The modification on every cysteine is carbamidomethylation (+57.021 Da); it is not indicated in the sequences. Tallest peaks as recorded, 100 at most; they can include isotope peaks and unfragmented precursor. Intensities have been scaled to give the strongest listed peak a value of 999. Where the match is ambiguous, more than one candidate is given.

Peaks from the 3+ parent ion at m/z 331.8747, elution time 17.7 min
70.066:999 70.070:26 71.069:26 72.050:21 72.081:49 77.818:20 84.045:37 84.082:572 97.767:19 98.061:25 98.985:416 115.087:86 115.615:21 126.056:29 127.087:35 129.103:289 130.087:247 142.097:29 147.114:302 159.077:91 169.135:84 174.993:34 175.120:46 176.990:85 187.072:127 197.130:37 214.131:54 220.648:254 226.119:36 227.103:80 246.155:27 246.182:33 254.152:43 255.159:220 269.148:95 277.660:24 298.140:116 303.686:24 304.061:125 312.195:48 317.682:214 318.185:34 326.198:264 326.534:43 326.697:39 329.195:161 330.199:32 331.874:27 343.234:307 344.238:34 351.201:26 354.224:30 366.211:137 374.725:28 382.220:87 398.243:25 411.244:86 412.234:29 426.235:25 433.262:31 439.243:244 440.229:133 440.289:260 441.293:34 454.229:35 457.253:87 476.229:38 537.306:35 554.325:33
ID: KKPEAPPVK (0.99)
PTMs: none | Elemental formula: C46H80N12O12 | Monoisotopic mass: 992.6019 Da | Precursor mass error: +0.4 ppm | Backbone bonds with an ion: 6 of 8 | Residues whose order the peaks leave open: P3-A5
Marked peaks: 147.11 y1+, 246.18 y2+, 343.23 y3+, 440.29 y4+, 220.65 y4++, 433.26 y8++, 129.10 b2++, 326.20 b6++, 374.73 b7++, 130.09 y1-NH3+, 537.31 b5-NH3+, 317.68 b6-NH3++, 366.21 b7-NH3++, 331.87 prec+++, 169.14 int PV-CO, 197.13 int PV, 227.10 int PE, 298.14 int PEA, 426.24 int KPEA, 70.07 immonium P, 72.08 immonium V, 84.05 immonium E-H2O, 84.08 immonium K-NH3, 71.07 immonium P M+1, 318.19 b6-NH3++ M+1, 326.70 b6++ M+1, 344.24 y3+ M+1, 441.29 y4+ M+1

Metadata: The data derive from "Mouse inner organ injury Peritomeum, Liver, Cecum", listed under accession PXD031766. The sample was sourced from Mus musculus. The study asks how internal organs heal injuries, tracing preexisting extracellular matrix labeled with NHS-biotin (EZ-LINK) on the mesothelial surface of peritoneum, liver and cecum. Twenty-four hours after injury at a site distant from the label, labeled matrix from the original patch and from the wound was pulled down and analysed by proteomics to compare organ-specific matrix composition. The sample: strain: C57BL/6J; genotype: wild type; material: peritoneum; site: original labeled patch; treatment: surface matrix labeling with NHS-biotin and distant injury; time: 24 hours post injury; extract: streptavidin pulldown of biotin-labeled matrix. Proteins were digested with trypsin. Recorded with HCD fragmentation (instrument: Q Exactive HF).